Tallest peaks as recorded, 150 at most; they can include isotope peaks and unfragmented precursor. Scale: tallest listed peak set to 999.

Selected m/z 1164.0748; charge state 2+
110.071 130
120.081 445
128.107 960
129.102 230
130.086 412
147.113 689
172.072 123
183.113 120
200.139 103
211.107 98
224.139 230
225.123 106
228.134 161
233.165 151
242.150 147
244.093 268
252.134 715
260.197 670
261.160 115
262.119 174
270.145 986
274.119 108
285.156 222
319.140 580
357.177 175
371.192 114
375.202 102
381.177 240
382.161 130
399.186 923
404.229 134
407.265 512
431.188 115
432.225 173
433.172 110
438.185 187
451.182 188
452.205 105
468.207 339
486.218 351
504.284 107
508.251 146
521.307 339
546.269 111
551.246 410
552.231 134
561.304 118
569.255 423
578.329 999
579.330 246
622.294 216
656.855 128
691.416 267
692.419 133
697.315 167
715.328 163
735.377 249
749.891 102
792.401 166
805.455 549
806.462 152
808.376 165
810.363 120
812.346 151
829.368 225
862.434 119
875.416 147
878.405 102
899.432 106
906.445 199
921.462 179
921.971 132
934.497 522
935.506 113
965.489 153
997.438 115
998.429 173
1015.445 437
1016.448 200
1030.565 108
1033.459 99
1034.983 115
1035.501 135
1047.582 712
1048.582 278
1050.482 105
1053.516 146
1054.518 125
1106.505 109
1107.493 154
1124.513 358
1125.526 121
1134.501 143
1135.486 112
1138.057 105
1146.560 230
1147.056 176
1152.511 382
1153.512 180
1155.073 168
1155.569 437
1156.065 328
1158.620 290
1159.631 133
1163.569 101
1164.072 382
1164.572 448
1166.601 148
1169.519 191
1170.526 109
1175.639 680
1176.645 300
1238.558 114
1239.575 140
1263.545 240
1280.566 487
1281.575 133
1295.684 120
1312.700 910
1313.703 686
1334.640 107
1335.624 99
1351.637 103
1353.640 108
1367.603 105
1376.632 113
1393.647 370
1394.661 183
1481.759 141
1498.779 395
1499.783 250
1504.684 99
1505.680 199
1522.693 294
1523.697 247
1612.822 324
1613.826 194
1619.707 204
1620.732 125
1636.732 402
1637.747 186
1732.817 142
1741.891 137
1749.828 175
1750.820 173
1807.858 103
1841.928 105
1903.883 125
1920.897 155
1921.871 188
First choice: [+42.0106]-INESTQNWHQLENIGNFIK
Conf.: very high
Modifications: acetylation on the N-terminus
Molecular formula: C103H155N29O33
Calculated monoisotopic mass: 2326.1342 Da
Precursor mass error: +0.4 ppm
Explained intensity: 81%
Protein match: Calponin-1 (CNN1, P51911)
Protein positions: 75-93
Neutral mass: 2326.135 Da
Order not shown by the fragments: I1-N2, T5-Q6
Peak assignments:
imm(H): 110.071
imm(F): 120.081
a1: 128.107
y1-18: 129.102
y1-17: 130.086
y1: 147.113
GN internal: 172.072
NI-28 internal: 200.139
NI internal: 228.134
FI-28 internal: 233.165
a2: 242.150
NE internal: 244.093
b2-18: 252.134
y2: 260.197
FI internal: 261.160
NF internal: 262.119
b2: 270.145
NIG internal: 285.156
GNF internal: 319.140
LEN internal: 357.177
a3: 371.192
NFI internal: 375.202
b3-18: 381.177
b3-17: 382.161
b3: 399.186
y3: 407.265
STQN internal: 431.188
IGNF internal: 432.225
NWH internal: 438.185
WHQ internal: 452.205
b4-18: 468.207
b4: 486.218
y4-17: 504.284
HQLE internal: 508.251
y4: 521.307
y5-17: 561.304
b5-18: 569.255
y5: 578.329
y5 isotope: 579.330
y11^2: 656.855
y6: 691.416
y6 isotope: 692.419
b6: 715.328
y12^2: 749.891
y7: 805.455
y7 isotope: 806.462
b13-17^2: 810.363
b7-17: 812.346
b7: 829.368
y14-17^2: 862.434
b14^2: 875.416
y15^2: 921.462
y15^2 isotope: 921.971
y8: 934.497
y8 isotope: 935.506
b8-18: 997.438
b8-17: 998.429
b8: 1015.445
b8 isotope: 1016.448
y9-17: 1030.565
y9: 1047.582
y9 isotope: 1048.582
a9: 1124.513
b9-18: 1134.501
b9-17: 1135.486
b9: 1152.511
b9 isotope: 1153.512
precursor-18^2: 1155.073
precursor-17^2: 1155.569
precursor-17^2 isotope: 1156.065
y10-17: 1158.620
y10-17 isotope: 1159.631
precursor^2: 1164.072
precursor^2 isotope: 1164.572
y10: 1175.639
y10 isotope: 1176.645
b10-17: 1263.545
b10: 1280.566
b10 isotope: 1281.575
y11-17: 1295.684
y11: 1312.700
y11 isotope: 1313.703
b11-17: 1376.632
b11: 1393.647
b11 isotope: 1394.661
y12-17: 1481.759
y12: 1498.779
y12 isotope: 1499.783
b12-18: 1504.684
b12-17: 1505.680
b12: 1522.693
b12 isotope: 1523.697
y13: 1612.822
y13 isotope: 1613.826
b13-17: 1619.707
b13: 1636.732
b13 isotope: 1637.747
b14: 1749.828
b14 isotope: 1750.820
y15: 1841.928
b16: 1920.897

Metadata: The specimen is from Homo sapiens. Sample details: clinical group: histologically normal; time: adult; material: prostate; extract: SDS-PAGE gel protein fractionation; method: gel fractionation, LTQ Orbitrap Elite; fraction: 17. Protein digestion was performed with trypsin. How were the ions fragmented? By HCD.